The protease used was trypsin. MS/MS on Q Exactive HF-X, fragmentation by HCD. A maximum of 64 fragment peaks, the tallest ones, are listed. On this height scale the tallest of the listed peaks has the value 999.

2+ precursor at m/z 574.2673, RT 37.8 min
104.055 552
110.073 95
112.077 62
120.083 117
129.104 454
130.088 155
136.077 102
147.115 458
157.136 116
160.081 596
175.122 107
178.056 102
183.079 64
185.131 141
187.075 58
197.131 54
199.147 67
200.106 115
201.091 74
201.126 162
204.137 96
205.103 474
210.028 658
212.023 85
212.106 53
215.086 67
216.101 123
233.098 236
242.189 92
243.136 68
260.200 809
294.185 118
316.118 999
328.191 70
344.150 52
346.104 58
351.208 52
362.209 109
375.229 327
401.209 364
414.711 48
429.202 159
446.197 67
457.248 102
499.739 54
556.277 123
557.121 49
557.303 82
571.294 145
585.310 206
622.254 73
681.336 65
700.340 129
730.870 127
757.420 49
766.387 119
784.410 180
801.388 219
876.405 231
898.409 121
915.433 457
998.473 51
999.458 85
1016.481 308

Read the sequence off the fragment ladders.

The uncharged mass of the precursor at m/z 574.2673 (2+) is 1146.520 Da.

y series, C-terminal end first, starting from the mass of water plus a proton (19.018):
y1 147.115: +128.097 = K
y2 294.185: +147.070 = F
y3 457.248: +163.063 = Y
y4 571.294: +114.046 = N
y5 700.340: +129.046 = E
y6 801.388: +101.048 = T
y7 915.433: +114.045 = N
y8 1016.481: +101.048 = T
From the last y ion up to MH+: 131.05 = M

So the match is MTNTENYFK, and its mass works out to 1146.502 Da.

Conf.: confident
Explained peaks: Imm-M at 104.055, Imm-F at 120.083, y1-H2O at 129.104, y1-NH3 at 130.088, Imm-Y at 136.077, y1 at 147.115, a2 at 205.103, b2-H2O at 215.086, b2 at 233.098, y2 at 294.185, internal-TNTE at 446.197, y3 at 457.248, y8-H2O++ at 499.739, y4 at 571.294, y5 at 700.340, y6 at 801.388, y7-NH3 at 898.409, y7 at 915.433, y8-H2O at 998.473, y8-NH3 at 999.458, y8 at 1016.481